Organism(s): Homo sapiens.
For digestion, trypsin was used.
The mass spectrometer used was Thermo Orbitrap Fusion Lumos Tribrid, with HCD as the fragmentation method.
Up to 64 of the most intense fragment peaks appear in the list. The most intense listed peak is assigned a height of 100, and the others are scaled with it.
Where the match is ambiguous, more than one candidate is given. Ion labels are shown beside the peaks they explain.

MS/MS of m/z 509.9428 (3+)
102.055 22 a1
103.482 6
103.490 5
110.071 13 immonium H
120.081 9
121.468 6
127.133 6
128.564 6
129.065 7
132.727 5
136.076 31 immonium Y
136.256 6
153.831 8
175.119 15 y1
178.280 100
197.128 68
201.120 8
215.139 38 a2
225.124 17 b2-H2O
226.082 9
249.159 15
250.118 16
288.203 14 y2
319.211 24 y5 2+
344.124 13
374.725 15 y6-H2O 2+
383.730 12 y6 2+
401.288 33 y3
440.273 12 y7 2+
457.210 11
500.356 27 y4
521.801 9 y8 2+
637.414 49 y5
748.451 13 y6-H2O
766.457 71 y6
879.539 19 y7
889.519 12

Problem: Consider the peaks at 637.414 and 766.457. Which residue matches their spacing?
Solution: That is a gap of 129.043, so it matches glutamate (E) (residue mass 129.043).

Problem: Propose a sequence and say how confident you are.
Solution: ELENYIEHVLLR 99%